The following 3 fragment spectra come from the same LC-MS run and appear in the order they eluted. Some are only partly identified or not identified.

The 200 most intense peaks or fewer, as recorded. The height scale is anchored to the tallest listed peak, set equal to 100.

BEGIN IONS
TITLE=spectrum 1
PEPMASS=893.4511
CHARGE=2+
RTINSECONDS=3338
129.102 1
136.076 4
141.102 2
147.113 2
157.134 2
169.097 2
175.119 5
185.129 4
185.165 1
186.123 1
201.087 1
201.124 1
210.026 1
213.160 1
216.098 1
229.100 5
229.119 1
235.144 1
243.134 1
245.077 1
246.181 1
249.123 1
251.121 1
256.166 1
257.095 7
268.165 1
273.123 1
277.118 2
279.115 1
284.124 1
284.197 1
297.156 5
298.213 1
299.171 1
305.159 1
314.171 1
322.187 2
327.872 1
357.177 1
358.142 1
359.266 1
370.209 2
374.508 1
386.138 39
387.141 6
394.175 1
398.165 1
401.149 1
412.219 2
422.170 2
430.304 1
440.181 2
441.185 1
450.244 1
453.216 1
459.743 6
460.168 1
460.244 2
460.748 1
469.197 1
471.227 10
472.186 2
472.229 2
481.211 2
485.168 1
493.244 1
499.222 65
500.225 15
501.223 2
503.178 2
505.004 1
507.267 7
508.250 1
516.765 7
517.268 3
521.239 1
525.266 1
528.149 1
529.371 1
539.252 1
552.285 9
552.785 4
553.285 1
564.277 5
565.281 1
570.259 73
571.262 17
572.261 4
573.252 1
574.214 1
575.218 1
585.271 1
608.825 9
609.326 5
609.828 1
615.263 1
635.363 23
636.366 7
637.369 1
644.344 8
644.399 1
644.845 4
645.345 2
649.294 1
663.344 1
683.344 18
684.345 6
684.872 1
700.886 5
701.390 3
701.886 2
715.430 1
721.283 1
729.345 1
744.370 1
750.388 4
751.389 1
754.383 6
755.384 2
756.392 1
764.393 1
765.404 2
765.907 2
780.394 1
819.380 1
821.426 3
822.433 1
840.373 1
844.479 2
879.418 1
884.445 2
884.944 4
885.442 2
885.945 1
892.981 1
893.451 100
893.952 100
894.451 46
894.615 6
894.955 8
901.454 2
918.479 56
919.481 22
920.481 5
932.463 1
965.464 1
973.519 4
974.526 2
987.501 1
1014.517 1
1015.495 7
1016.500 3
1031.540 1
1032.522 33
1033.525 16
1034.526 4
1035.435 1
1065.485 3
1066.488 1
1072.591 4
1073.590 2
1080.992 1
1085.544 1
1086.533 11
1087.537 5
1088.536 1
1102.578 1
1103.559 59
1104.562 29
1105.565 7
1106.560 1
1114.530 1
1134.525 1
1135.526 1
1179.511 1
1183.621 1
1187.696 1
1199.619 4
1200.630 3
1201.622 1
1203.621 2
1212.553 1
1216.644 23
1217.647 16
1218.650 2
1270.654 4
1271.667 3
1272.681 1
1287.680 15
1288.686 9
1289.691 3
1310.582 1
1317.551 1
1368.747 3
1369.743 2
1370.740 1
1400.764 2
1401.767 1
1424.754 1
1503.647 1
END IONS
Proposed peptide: C(pyrocam)IELAIANPADKGQFR
Reliability: likely, 75%
Peaks accounted for:
141.102,int PA-CO
157.134,int LA-CO
169.097,int PA
175.119,y1+
185.129,int LA
186.123,int KG
229.100,a2+
243.134,int IE
256.166,int AIA
257.095,b2+
284.124,int PAD
298.213,int LAI
299.171,int IAN
305.159,y2-NH3+
314.171,int ELA
322.187,y2+
358.142,a3+
370.209,int AIAN
386.138,b3+
387.141,b3+ iso1
398.165,int NPAD
412.219,int PADK
450.244,y3+
459.743,y8++
460.244,y8++ iso1
460.748,y8++ iso2
471.227,a4+
472.229,a4+ iso1
481.211,b4-H2O+
499.222,b4+
500.225,b4+ iso1
501.223,b4+ iso2
507.267,y4+
508.250,y9-NH3++
516.765,y9++
517.268,y9++ iso1
552.285,y10++
552.785,y10++ iso1
553.285,y10++ iso2
570.259,b5+
571.262,b5+ iso1
572.261,b5+ iso2
608.825,y11++
609.326,y11++ iso1
609.828,y11++ iso2
635.363,y5+
636.366,y5+ iso1
637.369,y5+ iso2
644.344,y12++
644.845,y12++ iso1
645.345,y12++ iso2
683.344,b6+
684.345,b6+ iso1
700.886,y13++
701.390,y13++ iso1
701.886,y13++ iso2
750.388,y6+
751.389,y6+ iso1
754.383,b7+
755.384,b7+ iso1
756.392,b7+ iso2
765.404,y14++
765.907,y14++ iso1
821.426,y7+
822.433,y7+ iso1
884.445,prec-H2O++
884.944,prec-NH3++
885.442,prec-NH3++ iso1
885.945,prec-NH3++ iso2
893.451,prec++
893.952,prec++ iso1
894.451,prec++ iso2
894.955,prec++ iso3
901.454,y8-NH3+
918.479,y8+
919.481,y8+ iso1
920.481,y8+ iso2
1014.517,y9-H2O+
1015.495,y9-NH3+
1016.500,y9-NH3+ iso1
1032.522,y9+
1033.525,y9+ iso1
1034.526,y9+ iso2
1085.544,y10-H2O+
1086.533,y10-NH3+
1087.537,y10-NH3+ iso1
1088.536,y10-NH3+ iso2
1103.559,y10+
1104.562,y10+ iso1
1105.565,y10+ iso2
1106.560,y10+ iso3
1199.619,y11-NH3+
1200.630,y11-NH3+ iso1
1216.644,y11+
1217.647,y11+ iso1
1218.650,y11+ iso2
1270.654,y12-NH3+
1271.667,y12-NH3+ iso1
1272.681,y12-NH3+ iso2
1287.680,y12+
1288.686,y12+ iso1
1289.691,y12+ iso2
1400.764,y13+
1401.767,y13+ iso1

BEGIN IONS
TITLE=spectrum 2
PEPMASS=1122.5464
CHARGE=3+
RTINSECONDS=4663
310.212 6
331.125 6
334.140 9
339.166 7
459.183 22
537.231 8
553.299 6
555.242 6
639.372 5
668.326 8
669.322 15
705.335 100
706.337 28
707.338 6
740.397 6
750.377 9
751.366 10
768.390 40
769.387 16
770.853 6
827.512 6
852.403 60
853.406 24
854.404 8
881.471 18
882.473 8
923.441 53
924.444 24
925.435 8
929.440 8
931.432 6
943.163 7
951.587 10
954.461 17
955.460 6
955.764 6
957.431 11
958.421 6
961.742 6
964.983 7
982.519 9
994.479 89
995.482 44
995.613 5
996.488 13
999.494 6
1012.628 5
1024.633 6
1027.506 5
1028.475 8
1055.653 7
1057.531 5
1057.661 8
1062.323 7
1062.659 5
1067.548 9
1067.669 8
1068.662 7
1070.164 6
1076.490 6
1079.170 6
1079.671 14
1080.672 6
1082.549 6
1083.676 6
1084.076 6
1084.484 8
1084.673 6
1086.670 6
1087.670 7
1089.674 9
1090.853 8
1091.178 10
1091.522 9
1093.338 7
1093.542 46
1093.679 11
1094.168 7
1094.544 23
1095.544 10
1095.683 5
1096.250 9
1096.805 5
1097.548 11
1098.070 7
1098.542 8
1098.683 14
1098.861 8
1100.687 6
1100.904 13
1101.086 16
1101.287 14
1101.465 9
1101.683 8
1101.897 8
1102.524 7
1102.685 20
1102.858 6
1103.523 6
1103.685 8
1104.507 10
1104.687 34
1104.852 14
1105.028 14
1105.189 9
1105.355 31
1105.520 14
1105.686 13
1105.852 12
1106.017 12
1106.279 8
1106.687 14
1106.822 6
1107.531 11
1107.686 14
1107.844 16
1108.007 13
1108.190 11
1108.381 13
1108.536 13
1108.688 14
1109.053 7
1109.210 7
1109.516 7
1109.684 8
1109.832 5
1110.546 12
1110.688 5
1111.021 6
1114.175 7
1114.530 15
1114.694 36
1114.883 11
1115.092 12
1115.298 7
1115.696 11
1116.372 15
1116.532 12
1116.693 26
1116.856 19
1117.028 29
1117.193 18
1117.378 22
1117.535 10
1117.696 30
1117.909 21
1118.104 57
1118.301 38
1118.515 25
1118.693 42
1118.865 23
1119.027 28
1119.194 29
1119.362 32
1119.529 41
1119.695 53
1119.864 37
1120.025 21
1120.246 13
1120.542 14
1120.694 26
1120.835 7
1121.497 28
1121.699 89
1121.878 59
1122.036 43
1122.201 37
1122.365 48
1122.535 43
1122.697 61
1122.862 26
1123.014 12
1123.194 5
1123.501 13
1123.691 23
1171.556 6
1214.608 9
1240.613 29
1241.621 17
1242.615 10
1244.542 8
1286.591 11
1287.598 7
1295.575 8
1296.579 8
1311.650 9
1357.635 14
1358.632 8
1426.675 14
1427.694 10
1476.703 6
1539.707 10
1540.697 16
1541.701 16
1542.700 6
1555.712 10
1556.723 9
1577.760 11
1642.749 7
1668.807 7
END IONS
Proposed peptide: SQDQPIVITDPLTC(cam)QLEDAFVAAFPC(cam)ATTR picked at isotope +1
Reliability: confident, 99%
Peaks accounted for:
310.212,int PIV
331.125,b3+
334.140,int DAF
459.183,b4+
639.372,int PIVITD
669.322,b6+
705.335,y6+
706.337,y6+ iso1
707.338,y6+ iso2
740.397,a7+
750.377,b7-H2O+
751.366,b7-NH3+
768.390,b7+
769.387,b7+ iso1
852.403,y7+
853.406,y7+ iso1
854.404,y7+ iso2
881.471,b8+
882.473,b8+ iso1
923.441,y8+
924.444,y8+ iso1
982.519,b9+
994.479,y9+
995.482,y9+ iso1
996.488,y9+ iso2
1093.542,y10+
1094.544,y10+ iso1
1095.544,y10+ iso2
1097.548,b10+
1098.542,b10+ iso1
1116.532,prec-NH3+++
1240.613,y11+
1241.621,y11+ iso1
1242.615,y11+ iso2
1311.650,y12+
1426.675,y13+
1555.712,y14+
1556.723,y14+ iso1
1668.807,y15+

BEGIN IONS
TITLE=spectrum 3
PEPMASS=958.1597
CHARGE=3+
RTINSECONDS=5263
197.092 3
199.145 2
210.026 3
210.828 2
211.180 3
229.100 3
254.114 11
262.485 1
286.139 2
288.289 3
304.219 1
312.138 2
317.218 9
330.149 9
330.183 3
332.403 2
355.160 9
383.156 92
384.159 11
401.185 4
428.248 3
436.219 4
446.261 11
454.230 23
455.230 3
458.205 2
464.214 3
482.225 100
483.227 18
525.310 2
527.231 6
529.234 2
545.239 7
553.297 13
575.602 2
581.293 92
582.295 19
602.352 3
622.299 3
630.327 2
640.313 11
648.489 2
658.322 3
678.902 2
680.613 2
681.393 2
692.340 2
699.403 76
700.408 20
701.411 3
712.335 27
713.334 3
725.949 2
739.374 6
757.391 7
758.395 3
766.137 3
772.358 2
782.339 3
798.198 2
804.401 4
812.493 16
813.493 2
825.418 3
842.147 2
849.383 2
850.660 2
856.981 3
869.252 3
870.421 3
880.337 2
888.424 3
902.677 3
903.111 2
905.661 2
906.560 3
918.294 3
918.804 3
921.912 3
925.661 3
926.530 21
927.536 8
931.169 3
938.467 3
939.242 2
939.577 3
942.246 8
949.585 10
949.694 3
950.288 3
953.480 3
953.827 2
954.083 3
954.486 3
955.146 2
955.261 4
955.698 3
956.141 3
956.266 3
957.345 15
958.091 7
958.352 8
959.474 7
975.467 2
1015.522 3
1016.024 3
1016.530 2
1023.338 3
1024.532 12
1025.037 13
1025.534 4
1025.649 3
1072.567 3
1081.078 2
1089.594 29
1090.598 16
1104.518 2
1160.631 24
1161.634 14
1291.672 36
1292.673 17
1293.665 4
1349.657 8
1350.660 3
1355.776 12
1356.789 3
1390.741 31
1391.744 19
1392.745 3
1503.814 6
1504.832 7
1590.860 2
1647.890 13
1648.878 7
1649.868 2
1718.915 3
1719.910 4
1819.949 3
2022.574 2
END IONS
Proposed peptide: VN(-nh3)GEVVMLPMTAGSIVMAYNLPGVEGLK
Reliability: likely, 70%
Peaks accounted for:
197.092,b2+
199.145,int VV
229.100,int PM
254.114,b3+
286.139,int GEV
312.138,int PMT-H2O
317.218,y3+
330.149,int PMT
330.183,int VVM
355.160,a4+
383.156,b4+
384.159,b4+ iso1
401.185,int PMTA
428.248,y4-H2O+
446.261,y4+
454.230,a5+
455.230,a5+ iso1
458.205,int PMTAG
464.214,b5-H2O+
482.225,b5+
483.227,b5+ iso1
545.239,int PMTAGS
553.297,a6+
581.293,b6+
582.295,b6+ iso1
602.352,y6+
681.393,y7-H2O+
699.403,y7+
700.408,y7+ iso1
701.411,y7+ iso2
712.335,b7+
713.334,b7+ iso1
812.493,y8+
813.493,y8+ iso1
825.418,b8+
926.530,y9+
927.536,y9+ iso1
1015.522,y20-H2O++
1016.024,y20-H2O++ iso1
1016.530,y20-H2O++ iso2
1024.532,y20++
1025.037,y20++ iso1
1025.534,y20++ iso2
1072.567,y10-NH3+
1081.078,y21++
1089.594,y10+
1090.598,y10+ iso1
1160.631,y11+
1161.634,y11+ iso1
1291.672,y12+
1292.673,y12+ iso1
1390.741,y13+
1391.744,y13+ iso1
1392.745,y13+ iso2
1503.814,y14+
1590.860,y15+
1647.890,y16+
1718.915,y17+
1719.910,y17+ iso1
1819.949,y18+

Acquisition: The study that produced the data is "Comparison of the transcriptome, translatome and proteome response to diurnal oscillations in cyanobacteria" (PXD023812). The sample analysed here came from Synechocystis sp. PCC 6803 substr. GT-I. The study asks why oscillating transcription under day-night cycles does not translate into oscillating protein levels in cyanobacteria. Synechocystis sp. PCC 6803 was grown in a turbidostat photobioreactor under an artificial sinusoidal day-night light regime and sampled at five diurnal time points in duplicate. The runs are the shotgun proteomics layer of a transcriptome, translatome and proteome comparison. Recorded for this sample: strain: PCC 6803 substrain GT-I; material: cells; medium: BG-11; setting: turbidostat photobioreactor, artificial day-night light regime, 7% CO2. Digestion enzyme: trypsin. Which instrument and fragmentation? Q Exactive HF and HCD.